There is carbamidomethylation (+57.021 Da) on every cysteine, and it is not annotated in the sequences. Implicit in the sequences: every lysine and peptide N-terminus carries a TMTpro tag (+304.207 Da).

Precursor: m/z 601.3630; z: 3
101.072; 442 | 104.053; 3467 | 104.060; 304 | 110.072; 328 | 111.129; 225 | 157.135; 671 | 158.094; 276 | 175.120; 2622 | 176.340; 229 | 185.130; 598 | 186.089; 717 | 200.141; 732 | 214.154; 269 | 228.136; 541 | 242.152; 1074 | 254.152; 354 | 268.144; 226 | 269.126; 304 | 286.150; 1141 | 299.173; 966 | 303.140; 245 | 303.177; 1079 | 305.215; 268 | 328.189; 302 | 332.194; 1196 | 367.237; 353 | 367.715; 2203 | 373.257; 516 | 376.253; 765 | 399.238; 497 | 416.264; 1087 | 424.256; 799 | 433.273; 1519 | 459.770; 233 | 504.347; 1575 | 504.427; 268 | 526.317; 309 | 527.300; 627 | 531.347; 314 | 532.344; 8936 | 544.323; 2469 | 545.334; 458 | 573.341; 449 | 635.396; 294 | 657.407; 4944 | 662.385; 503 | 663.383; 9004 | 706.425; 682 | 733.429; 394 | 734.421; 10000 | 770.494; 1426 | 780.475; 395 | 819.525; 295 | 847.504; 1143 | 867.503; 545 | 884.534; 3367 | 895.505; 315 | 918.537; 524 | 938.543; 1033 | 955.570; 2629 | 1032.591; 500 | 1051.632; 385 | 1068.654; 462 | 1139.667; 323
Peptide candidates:
#1 AGVMALANLLQIQR (confidence 99%)
Calculated monoisotopic mass: 1801.0569 Da
Share of listed intensity explained: 85%
Bonds covered: 13 of 13
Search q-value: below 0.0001
Protein match: RNA transcription, translation and transport factor protein (RTRAF, Q9CQE8)
Species: Mus musculus
Measured neutral mass: 1801.067 Da
Annotation:
101.072; 442 Q immonium | 104.053; 3467 M immonium | 104.060; 304 unknown | 110.072; 328 unknown | 111.129; 225 unknown | 157.135; 671 internal AL-CO | 158.094; 276 y1-NH3 | 175.120; 2622 y1 | 176.340; 229 unknown | 185.130; 598 internal AL | 186.089; 717 internal AN | 200.141; 732 internal NL-CO | 214.154; 269 internal LQ-CO | 228.136; 541 internal NL | 242.152; 1074 internal LQ | 254.152; 354 unknown | 268.144; 226 unknown | 269.126; 304 unknown | 286.150; 1141 y2-NH3 | 299.173; 966 internal LAN | 303.140; 245 unknown | 303.177; 1079 y2 | 305.215; 268 whole tag | 328.189; 302 unknown | 332.194; 1196 unknown | 367.237; 353 unknown | 367.715; 2203 unknown | 373.257; 516 unknown | 376.253; 765 b1 | 399.238; 497 y3-NH3 | 416.264; 1087 y3 | 424.256; 799 unknown | 433.273; 1519 b2 | 459.770; 233 unknown | 504.347; 1575 a3 | 504.427; 268 unknown | 526.317; 309 y9-NH3(2+) | 527.300; 627 y4-NH3 | 531.347; 314 unknown | 532.344; 8936 b3 | 544.323; 2469 y4 | 545.334; 458 unknown | 573.341; 449 unknown | 635.396; 294 unknown | 657.407; 4944 y5 | 662.385; 503 unknown | 663.383; 9004 b4 | 706.425; 682 a5 | 733.429; 394 unknown | 734.421; 10000 b5 | 770.494; 1426 y6 | 780.475; 395 unknown | 819.525; 295 unknown | 847.504; 1143 b6 | 867.503; 545 y7-NH3 | 884.534; 3367 y7 | 895.505; 315 unknown | 918.537; 524 b7 | 938.543; 1033 y8-NH3 | 955.570; 2629 y8 | 1032.591; 500 b8 | 1051.632; 385 y9-NH3 | 1068.654; 462 y9 | 1139.667; 323 unknown

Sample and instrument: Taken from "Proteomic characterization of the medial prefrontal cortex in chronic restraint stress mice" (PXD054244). Sample species: Mus musculus. Recorded for this sample: material: medial prefrontal cortex. Digested with trypsin. Mass spectrometer used: Orbitrap Fusion Lumos.